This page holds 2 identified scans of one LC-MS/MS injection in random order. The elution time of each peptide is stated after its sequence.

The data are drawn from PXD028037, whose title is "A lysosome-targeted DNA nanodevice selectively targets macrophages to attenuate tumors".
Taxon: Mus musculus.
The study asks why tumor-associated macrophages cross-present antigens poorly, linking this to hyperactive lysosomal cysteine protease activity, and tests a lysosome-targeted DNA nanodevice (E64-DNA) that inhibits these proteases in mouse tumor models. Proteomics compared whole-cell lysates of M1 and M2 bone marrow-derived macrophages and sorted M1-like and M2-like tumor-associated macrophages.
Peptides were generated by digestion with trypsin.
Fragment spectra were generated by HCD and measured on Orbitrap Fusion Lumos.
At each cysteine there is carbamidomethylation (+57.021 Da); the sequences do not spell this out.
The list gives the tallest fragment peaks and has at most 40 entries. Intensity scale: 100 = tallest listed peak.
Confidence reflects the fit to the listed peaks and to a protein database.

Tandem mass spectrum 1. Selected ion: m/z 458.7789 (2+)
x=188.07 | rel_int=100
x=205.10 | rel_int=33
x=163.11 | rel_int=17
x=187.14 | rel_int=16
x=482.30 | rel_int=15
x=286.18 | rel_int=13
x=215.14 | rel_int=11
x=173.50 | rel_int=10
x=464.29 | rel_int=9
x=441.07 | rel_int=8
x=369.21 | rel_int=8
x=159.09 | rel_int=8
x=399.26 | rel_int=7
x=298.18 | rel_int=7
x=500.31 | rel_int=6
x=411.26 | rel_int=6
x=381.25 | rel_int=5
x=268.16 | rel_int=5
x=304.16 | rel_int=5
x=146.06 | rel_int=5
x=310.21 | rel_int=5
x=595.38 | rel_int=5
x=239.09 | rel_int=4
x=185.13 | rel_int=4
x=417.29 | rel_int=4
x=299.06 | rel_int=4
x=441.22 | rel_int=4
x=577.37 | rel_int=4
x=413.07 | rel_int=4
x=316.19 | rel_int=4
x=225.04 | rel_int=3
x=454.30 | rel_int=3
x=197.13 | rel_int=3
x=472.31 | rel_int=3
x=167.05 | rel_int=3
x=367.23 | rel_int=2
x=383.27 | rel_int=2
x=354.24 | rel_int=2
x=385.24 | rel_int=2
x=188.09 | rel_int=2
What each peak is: 205.10 -> y1+ +W | 304.16 -> y2+ +V | 215.14 -> b2+ +TL | 316.19 -> b3+ +T | 500.31 -> b5+ +LA | 197.13 -> b2-H2O+ | 298.18 -> b3-H2O+ | 411.26 -> b4-H2O+ | 482.30 -> b5-H2O+ | 595.38 -> b6-H2O+ | 187.14 -> a2+ | 472.31 -> a5+ | 268.16 -> int. TLA-H2O | 286.18 -> int. TLA | 399.26 -> int. LTLA | 159.09 -> imm(W)
Interpretation: TLTLALVW, probability 99%
Elution time: 183.3 minutes

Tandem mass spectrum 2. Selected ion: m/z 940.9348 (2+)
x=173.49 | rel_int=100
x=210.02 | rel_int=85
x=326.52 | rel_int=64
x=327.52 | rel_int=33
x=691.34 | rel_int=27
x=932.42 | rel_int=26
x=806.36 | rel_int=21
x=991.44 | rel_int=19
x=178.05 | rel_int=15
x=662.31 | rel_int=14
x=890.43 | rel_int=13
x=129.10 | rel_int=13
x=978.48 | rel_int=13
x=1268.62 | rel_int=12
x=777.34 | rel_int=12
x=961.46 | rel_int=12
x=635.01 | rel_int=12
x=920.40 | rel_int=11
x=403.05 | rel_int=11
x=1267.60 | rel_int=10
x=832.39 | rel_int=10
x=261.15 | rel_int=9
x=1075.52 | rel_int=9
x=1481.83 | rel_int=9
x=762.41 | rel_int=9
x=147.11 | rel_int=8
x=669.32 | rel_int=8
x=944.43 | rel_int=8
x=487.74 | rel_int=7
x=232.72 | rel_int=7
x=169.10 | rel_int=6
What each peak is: 147.11 -> y1+ +K | 261.15 -> y2+ +N | 691.34 -> y7+ | 806.36 -> y8+ +N[+0.9840] | 920.40 -> y9+ +N | 991.44 -> y10+ +A | 662.31 -> b5+ | 777.34 -> b6+ +D | 890.43 -> b7+ +I | 961.46 -> b8+ +A | 1075.52 -> b9+ +N | 129.10 -> y1-H2O+ | 944.43 -> b8-NH3+ | 932.42 -> precursor-NH3++
Interpretation: KQEEFDIANN[+0.9840]GSSQANK, probability 98%
Elution time: 47.5 minutes